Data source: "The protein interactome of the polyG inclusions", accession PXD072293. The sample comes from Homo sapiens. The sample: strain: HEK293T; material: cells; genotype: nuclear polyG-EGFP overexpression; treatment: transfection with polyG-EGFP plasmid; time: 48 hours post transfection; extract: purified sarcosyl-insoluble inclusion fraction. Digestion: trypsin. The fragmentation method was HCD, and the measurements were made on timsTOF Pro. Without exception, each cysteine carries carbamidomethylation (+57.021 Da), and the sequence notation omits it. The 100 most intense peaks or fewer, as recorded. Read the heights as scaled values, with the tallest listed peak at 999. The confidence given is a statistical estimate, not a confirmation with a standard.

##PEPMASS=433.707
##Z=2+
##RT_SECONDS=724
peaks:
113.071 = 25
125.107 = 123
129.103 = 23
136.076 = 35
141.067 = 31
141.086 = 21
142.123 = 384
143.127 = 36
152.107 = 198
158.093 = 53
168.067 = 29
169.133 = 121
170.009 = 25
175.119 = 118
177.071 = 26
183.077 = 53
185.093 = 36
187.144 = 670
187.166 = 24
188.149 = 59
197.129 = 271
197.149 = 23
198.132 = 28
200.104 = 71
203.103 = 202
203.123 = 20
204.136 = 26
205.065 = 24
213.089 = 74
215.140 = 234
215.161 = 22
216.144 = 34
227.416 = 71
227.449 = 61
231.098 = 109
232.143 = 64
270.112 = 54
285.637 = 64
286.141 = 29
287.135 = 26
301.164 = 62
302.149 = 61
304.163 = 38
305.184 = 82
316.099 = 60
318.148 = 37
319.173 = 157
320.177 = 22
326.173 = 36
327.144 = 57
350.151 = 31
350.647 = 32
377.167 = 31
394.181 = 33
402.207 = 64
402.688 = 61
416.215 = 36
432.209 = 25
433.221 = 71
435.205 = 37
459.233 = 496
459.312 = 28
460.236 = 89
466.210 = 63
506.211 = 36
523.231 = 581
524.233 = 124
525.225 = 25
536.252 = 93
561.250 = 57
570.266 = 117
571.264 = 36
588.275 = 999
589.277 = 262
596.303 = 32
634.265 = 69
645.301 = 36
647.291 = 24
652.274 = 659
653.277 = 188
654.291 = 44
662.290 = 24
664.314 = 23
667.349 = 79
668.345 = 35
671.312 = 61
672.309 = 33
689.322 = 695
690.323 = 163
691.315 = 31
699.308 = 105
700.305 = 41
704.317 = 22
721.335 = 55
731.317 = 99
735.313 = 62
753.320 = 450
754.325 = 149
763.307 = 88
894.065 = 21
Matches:
* LTEGM[+15.9949]SGR (prob. 0.99)
Mods: oxidation on M5
Elemental formula: C33H59N11O14S
Theoretical neutral mass: 865.3964 Da
Explained intensity: 64%
Cleavages seen: 7 of 7
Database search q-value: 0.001
Order not fixed by the main ion series: none
Ion assignments: 158.093 is y1-NH3, 175.119 is y1, 187.144 is a2, 188.149 is a2 M+1, 197.129 is b2-H2O, 198.132 is b2-H2O M+1, 215.140 is b2, 216.144 is b2 M+1, 232.143 is y2, 301.164 is y3-H2O, 302.149 is y3-NH3, 319.173 is y3, 320.177 is y3 M+1, 326.173 is b3-H2O, 377.167 is y7++, 459.233 is y5-CH4SO, 460.236 is y5-CH4SO M+1, 466.210 is y4, 506.211 is y5-NH3, 523.231 is y5, 524.233 is y5 M+1, 588.275 is y6-CH4SO, 589.277 is y6-CH4SO M+1, 634.265 is y6-H2O, 652.274 is y6, 653.277 is y6 M+1, 689.322 is y7-CH4SO, 690.323 is y7-CH4SO M+1, 735.313 is y7-H2O, 753.320 is y7, 754.325 is y7 M+1
Looks chimeric with: M[+15.9949]GQTMER, 2+, precursor 434.69. Ions: 205.065 is b2, 304.163 is y2, 435.205 is y3, 536.252 is y4, 664.314 is y5, 721.335 is y6